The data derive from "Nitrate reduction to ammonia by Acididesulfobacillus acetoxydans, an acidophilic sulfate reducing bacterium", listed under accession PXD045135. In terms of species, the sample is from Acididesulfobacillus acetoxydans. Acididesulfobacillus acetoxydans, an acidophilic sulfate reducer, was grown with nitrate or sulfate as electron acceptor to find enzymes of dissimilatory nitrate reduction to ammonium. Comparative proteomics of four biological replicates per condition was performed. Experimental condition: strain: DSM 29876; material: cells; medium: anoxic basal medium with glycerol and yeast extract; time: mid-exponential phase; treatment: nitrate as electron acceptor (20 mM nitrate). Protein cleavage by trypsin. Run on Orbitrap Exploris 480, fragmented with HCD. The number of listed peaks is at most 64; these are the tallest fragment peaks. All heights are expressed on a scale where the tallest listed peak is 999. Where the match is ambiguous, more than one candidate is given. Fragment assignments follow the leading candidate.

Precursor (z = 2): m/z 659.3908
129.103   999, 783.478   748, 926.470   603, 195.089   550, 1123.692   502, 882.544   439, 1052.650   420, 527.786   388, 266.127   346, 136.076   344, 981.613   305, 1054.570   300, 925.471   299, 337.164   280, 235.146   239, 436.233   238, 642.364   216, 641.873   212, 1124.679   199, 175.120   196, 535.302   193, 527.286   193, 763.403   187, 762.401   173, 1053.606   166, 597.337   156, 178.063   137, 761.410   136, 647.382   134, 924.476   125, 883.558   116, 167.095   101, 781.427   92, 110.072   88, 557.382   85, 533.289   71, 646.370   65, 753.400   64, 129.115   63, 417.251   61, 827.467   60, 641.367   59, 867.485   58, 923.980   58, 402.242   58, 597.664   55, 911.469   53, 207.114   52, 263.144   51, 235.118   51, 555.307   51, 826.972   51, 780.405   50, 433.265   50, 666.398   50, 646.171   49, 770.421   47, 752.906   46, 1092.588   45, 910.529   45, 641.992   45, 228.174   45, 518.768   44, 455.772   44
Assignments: 110.072: H immonium; 129.115: R immonium; 167.095: a2; 175.120: y1; 195.089: b2; 266.127: b3; 337.164: b4; 433.265: y8-NH3^2; 436.233: b5; 535.302: b6; 557.382: y5; 783.478: y7; 882.544: y8; 981.613: y9; 1052.650: y10; 1123.692: y11
Best hit: GHAAVVPEGLLVR
How sure: firm, 99%
Formula: C59H100N18O16; Error: +8.0 ppm; Intensity explained: 40%; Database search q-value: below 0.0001; Source protein: UDP-glucose 4-epimerase (DEACI_2065, A0A8S0W821); Residues: 36-48; Order taken from the database: G1-H2, P7-E8, G9-V12